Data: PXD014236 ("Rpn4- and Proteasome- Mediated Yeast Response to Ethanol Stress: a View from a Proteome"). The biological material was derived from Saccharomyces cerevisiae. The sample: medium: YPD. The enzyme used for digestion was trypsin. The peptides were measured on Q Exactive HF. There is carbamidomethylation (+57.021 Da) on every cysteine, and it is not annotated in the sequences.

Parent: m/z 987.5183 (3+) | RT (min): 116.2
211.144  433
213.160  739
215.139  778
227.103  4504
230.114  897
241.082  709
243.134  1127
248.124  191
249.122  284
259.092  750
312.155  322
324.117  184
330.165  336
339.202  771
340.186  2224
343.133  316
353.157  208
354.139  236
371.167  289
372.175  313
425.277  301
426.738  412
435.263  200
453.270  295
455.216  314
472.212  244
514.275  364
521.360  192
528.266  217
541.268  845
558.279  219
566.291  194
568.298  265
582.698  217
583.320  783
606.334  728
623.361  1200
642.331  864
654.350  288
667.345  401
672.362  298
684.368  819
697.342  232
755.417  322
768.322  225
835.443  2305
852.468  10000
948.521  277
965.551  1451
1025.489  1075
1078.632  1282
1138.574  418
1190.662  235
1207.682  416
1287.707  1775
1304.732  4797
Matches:
- LVQNQTPEDILEEFPEIIPLQQRPN (high, 99%)
Molecular formula: C132H210N34O43
Precursor error: +1.3 ppm
Backbone bonds with an ion: 14 of 24
Neutral mass: 2959.533 Da
Cleavage: one end was not made by the enzyme
Order taken from the database: L1-V2, Q3-Q5, P7-D9, L11-F14, Q22-R23, P24-N25
Ion assignments:
211.144  int(IP)
213.160  b2
215.139  int(LE-CO)
227.103  int(PE)
230.114  y2
241.082  int(EE-H2O)
243.134  int(LE)
259.092  int(EE)
339.202  int(PLQ)
340.186  int(PEI)
371.167  int(QNQ)
372.175  int(LEE)
426.738  y7 2+
453.270  int(PEII)
455.216  int(PEDI)
472.212  int(QNQT)
514.275  y4
566.291  b5-NH3
568.298  int(PEDIL)
583.320  b5
623.361  int(PLQQR)
642.331  y5
667.345  b6-NH3
684.368  b6
697.342  int(PEDILE)
755.417  y6
835.443  y7-NH3
852.468  y7
948.521  y8-NH3
965.551  y8
1025.489  b9
1078.632  y9
1138.574  b10
1190.662  y10-NH3
1207.682  y10
1287.707  y11-NH3
1304.732  y11